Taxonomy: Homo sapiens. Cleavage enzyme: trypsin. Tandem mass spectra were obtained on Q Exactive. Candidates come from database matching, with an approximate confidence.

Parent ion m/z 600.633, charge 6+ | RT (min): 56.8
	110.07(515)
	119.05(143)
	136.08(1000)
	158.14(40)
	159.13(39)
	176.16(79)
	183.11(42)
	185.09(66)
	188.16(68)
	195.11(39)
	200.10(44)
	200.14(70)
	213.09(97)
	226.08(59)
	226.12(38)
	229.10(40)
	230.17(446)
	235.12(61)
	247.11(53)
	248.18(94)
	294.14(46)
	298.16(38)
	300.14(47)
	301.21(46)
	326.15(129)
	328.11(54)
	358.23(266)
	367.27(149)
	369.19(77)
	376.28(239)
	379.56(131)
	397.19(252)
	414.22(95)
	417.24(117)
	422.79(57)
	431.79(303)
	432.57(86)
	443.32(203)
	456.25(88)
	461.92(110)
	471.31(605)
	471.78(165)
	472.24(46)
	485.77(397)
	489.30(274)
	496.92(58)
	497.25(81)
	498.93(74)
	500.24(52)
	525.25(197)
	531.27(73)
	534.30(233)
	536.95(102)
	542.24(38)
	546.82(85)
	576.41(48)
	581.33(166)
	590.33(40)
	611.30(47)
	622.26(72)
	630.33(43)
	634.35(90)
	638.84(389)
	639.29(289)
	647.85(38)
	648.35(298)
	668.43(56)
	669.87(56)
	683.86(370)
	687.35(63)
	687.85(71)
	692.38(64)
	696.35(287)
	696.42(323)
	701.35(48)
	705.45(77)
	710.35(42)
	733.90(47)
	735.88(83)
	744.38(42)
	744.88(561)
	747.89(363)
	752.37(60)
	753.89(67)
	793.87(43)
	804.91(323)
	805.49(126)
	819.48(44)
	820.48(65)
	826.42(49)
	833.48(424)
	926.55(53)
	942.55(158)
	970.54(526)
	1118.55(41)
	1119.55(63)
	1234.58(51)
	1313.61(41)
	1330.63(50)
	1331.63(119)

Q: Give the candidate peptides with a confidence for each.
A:
#1 (+229.16)-AGIPQHHPPMAQNLQYPDDS(+79.97)DDEK(+229.16)K(+229.16) 98%

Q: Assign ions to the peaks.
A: 110.07 [immonium H], 136.08 [immonium Y], 185.09 [internal PD-CO], 195.11 [internal PP], 200.10 [internal AQ], 213.09 [internal PD], 226.12 [internal PQ], 229.10 [internal PM], 230.17 [whole tag], 235.12 [internal HP], 300.14 [internal PMA], 301.21 [b1], 326.15 [internal PPM], 328.11 [internal PDD], 358.23 [b2], 367.27 [y2 2+], 376.28 [y1], 397.19 [internal PPMA], 417.24 [b6 2+], 422.79 [y3-H2O 2+], 431.79 [y3 2+], 432.57 [b10 3+], 443.32 [a3], 456.25 [b11 3+], 471.31 [b3], 485.77 [b7 2+], 489.30 [y4 2+], 498.93 [b12 3+], 500.24 [internal PQHH], 525.25 [internal PPMAQ], 534.30 [b8 2+], 536.95 [b13 3+], 542.24 [internal PMAQN], 546.82 [y5 2+], 581.33 [y6-H3PO4 2+], 638.84 [y7-H3PO4 2+], 639.29 [internal PPMAQN], 648.35 [b10 2+], 668.43 [a5], 683.86 [b11 2+], 696.35 [y8-H3PO4 2+], 696.42 [b5], 744.88 [y9-H3PO4 2+], 747.89 [b12 2+], 793.87 [y9 2+], 804.91 [b13 2+], 805.49 [a6], 826.42 [y10-H3PO4 2+], 833.48 [b6], 942.55 [a7], 970.54 [b7]

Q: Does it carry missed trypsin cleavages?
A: It contains 1, located after K24.